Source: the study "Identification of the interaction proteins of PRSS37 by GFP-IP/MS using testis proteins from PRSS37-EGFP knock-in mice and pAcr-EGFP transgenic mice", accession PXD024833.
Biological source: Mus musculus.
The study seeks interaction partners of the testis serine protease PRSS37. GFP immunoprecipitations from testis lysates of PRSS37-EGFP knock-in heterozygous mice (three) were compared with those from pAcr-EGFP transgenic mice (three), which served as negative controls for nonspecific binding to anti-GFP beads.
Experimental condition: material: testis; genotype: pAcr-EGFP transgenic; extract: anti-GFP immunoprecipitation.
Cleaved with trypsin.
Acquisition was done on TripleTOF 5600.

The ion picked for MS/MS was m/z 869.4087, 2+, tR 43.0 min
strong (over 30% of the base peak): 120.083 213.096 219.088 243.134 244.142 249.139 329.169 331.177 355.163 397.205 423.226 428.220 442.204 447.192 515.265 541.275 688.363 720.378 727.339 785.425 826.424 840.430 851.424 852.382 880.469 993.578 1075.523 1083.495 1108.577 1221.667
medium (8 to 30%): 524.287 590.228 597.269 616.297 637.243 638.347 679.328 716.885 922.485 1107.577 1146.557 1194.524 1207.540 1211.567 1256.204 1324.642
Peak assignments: [(515.265, "y4"), (597.269, "y10-H2O++"), (727.339, "y6"), (840.430, "y7"), (1083.495, "y9"), (1194.524, "y10-NH3"), (1211.567, "y10"), (1324.642, "y11")]
Peptide: YSYLQQDLPDNPER
Confidence in the match: 0.90
PTMs: none
Chemical formula: C76H112N20O27
Share of listed intensity explained: 21%
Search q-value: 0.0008
Species: Mus musculus
Neutral mass: 1736.803 Da